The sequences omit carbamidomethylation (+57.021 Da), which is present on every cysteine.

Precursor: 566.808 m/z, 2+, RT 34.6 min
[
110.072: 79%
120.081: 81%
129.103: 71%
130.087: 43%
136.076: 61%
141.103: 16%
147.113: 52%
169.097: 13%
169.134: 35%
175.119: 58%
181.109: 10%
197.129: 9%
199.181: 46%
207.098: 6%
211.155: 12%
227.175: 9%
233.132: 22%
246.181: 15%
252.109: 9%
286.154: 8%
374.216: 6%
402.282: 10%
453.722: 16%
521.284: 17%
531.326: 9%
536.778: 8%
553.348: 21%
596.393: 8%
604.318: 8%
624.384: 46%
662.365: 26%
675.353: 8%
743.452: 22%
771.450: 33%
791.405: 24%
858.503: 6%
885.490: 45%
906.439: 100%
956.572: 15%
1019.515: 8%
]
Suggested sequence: LLDEMEKVR
Est. probability: 99%
Runners-up: none
Explained intensity: 28%; Order taken from the database: K7-V8
Matched peaks: 175.12 y1 | 199.18 a2 | 227.18 b2 | 402.28 y3 | 453.72 y7^2 | 531.33 y4 | 662.37 y5 | 791.41 y6 | 906.44 y7 | 1019.52 y8
Likely co-fragmented peptide: RVPTVAFNVK, 2+, precursor 565.84. Ions: 147.11 y1 | 246.18 y2 | 553.35 b5 | 624.38 b6 | 771.45 b7 | 885.49 b8

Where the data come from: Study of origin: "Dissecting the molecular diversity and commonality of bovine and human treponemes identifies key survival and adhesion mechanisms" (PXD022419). Sample details: material: cell pellet. The digesting enzyme was trypsin. Instrument for these spectra: Q Exactive.